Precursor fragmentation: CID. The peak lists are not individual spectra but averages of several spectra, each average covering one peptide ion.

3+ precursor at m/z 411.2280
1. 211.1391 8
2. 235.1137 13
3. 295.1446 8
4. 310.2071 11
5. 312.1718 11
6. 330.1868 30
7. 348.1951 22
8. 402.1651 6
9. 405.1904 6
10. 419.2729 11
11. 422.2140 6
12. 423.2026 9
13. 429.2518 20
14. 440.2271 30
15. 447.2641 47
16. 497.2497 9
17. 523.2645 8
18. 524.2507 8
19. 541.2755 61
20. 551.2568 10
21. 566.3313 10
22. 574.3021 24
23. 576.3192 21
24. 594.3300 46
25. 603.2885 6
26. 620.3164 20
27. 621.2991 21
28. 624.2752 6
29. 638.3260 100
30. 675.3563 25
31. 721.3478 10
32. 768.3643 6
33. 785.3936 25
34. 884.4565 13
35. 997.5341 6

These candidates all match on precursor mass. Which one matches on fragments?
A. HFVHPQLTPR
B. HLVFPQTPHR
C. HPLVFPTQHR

Candidate C. The number of matched b and y ions is 0 for A, 3 for B and 11 for C.

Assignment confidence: 99%
Fragment ions: 211.14 int. PL, 235.11 b2, 295.14 y2-NH3, 310.21 int. PLV, 312.17 y2, 330.19 b3-H2O, 348.20 b3, 419.27 a4, 422.21 y3-H2O, 423.20 y3-NH3, 429.25 b4-H2O, 440.23 y3, 447.26 b4, 523.26 y4-H2O, 524.25 y4-NH3, 541.28 y4, 566.33 a5, 576.32 b5-H2O, 594.33 b5, 620.32 y5-H2O, 621.30 y5-NH3, 638.33 y5, 768.36 y6-NH3, 785.39 y6, 884.46 y7, 997.53 y8